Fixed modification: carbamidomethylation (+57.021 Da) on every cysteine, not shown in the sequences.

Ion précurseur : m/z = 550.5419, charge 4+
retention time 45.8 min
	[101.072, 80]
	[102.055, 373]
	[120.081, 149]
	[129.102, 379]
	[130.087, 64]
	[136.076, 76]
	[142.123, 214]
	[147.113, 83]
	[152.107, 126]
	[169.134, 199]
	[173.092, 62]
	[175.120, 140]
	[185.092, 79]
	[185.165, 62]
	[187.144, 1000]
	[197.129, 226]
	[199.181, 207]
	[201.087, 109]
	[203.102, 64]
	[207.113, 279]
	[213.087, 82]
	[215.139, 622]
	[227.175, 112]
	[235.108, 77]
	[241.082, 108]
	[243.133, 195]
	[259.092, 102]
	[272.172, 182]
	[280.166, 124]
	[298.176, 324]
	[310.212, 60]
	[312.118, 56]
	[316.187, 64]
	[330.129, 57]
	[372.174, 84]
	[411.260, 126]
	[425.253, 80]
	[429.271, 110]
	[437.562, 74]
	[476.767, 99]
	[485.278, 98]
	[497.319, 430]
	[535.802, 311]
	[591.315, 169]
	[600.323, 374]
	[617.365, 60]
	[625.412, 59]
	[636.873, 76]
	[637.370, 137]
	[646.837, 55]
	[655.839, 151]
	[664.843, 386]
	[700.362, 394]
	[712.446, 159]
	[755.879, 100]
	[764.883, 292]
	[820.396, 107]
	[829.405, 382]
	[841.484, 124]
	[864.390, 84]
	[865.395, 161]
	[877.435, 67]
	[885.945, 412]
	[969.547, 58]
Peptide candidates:
* LTTIIEEAEETQESKPKPR - 99%
Calculated monoisotopic mass: 2198.1430 Da; Precursor mass error: -2.1 ppm; Bond coverage: 16 of 18; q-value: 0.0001; Protein: Epiplakin (Eppk1, Q8R0W0); Species: Mus musculus; Observed mass: 2198.138 Da
Marked peaks: 187.144 -> a2; 215.139 -> b2; 497.319 -> y4; 885.945 -> y15 2+; 700.362 -> y12 2+; 664.843 -> y11 2+; 829.405 -> y14 2+; 600.323 -> y10 2+; 102.055 -> E immonium; 298.176 -> b3-H2O; 535.802 -> y9 2+; 764.883 -> y13 2+; 197.129 -> b2-H2O; 199.181 -> internal-II-CO; 243.133 -> internal-IE; 272.172 -> y2; 591.315 -> y10-H2O 2+; 712.446 -> y6; 655.839 -> y11-H2O 2+; 175.120 -> y1; 411.260 -> b4-H2O; 841.484 -> y7; 227.175 -> internal-II; 429.271 -> b4; 201.087 -> internal-EA; 241.082 -> internal-EE-H2O; 820.396 -> y14-H2O 2+; 259.092 -> internal-EE; 755.879 -> y13-H2O 2+; 476.767 -> y8-NH3 2+; 485.278 -> y8 2+; 372.174 -> internal-IEE; 101.072 -> Q immonium; 185.092 -> internal-TT-H2O; 877.435 -> y15-NH3 2+; 316.187 -> b3; 203.102 -> internal-TT; 173.092 -> internal-EA-CO; 625.412 -> y5; 969.547 -> y8; 330.129 -> internal-EEA; 312.118 -> internal-EEA-H2O

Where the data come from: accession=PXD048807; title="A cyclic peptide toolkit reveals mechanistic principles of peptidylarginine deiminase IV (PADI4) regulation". The origin of the sample is Mus musculus. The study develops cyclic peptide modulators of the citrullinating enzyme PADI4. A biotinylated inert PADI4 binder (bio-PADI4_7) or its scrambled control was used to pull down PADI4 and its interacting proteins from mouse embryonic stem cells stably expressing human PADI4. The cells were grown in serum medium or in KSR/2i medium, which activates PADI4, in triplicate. Recorded for this sample: strain: E14 mouse embryonic stem cells; material: cell lysate; genotype: stable expression of human PADI4; extract: cyclic peptide pull-down. The peptides come from proteins digested with trypsin. Acquisition details: instrument Q Exactive, fragmentation HCD.